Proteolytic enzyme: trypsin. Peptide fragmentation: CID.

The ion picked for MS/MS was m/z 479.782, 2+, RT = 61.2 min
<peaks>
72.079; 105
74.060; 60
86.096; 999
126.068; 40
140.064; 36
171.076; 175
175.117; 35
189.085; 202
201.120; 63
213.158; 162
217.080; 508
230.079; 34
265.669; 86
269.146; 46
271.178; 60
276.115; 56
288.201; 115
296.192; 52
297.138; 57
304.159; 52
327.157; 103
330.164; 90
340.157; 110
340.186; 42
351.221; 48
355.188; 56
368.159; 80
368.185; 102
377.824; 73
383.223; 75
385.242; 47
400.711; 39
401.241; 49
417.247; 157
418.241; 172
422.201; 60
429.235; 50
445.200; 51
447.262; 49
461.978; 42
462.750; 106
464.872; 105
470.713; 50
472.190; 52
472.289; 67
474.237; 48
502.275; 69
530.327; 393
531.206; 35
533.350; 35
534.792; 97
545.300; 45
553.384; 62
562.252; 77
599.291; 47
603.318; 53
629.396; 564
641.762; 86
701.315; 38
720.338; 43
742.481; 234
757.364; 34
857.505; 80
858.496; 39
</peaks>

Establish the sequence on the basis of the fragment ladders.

The neutral mass calculated from the precursor m/z 479.782 and charge 2+ is 957.549 Da.

y ions in order from the C-terminus, measured from water plus a proton (19.018):
y1 175.117: +156.099 = R
y2 288.201: +113.084 = L/I
y3 417.247: +129.046 = E
y4 530.327: +113.080 = L/I
y5 629.396: +99.069 = V
y6 742.481: +113.085 = L/I
y7 857.505: +115.024 = D
Gap from the last y ion to MH+: 101.05 = T

The b ladder begins at 1.007 (a proton) and is read from the N-terminus:
b2 217.080: +216.073 = a gap (could be D + T, or E + S, in either order)
b3 330.164: +113.084 = L/I
b4 429.235: +99.071 = V

Answer: the peptide is TDIVIELR, with calculated mass 957.549 Da. The mass differences alone cannot distinguish L from I.

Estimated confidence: very high, 99%
Peak labels:
175.117	y1 +R
288.201	y2 +L
417.247	y3 +E
530.327	y4 +I
265.669	y4^2
629.396	y5 +V
742.481	y6 +I
857.505	y7 +D
217.080	b2 +TD
330.164	b3 +I
429.235	b4 +V
271.178	y2-NH3
74.060	a1
189.085	a2
213.158	internal IV
72.079	V immonium
86.096	L/I immonium